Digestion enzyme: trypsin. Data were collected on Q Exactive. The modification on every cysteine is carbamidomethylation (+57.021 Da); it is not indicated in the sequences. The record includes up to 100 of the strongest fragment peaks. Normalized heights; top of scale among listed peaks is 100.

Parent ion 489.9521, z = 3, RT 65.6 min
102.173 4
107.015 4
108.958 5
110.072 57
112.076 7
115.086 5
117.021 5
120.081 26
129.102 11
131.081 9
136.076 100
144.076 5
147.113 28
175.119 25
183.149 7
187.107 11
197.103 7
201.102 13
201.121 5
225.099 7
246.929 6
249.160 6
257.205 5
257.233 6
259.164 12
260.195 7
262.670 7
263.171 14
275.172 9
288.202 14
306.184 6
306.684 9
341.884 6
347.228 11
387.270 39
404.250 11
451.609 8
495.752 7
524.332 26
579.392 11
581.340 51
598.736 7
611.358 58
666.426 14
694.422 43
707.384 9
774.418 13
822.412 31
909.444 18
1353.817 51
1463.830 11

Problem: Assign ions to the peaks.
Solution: y1 +R 175.119, y2 +L 288.202, y3 +V 387.270, y4 +H 524.332, y4++ 262.670, y5 +S 611.358, y5++ 306.184, y6 +Y 774.418, y11+++ 451.609, b5 581.340, b6 +L 694.422, a2 187.107, a6 666.426, int SH-CO 197.103, int SH 225.099, H immonium 110.072, Y immonium 136.076

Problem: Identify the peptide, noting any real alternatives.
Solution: DVRPLLYSHVLR
Conf.: almost certain, 99%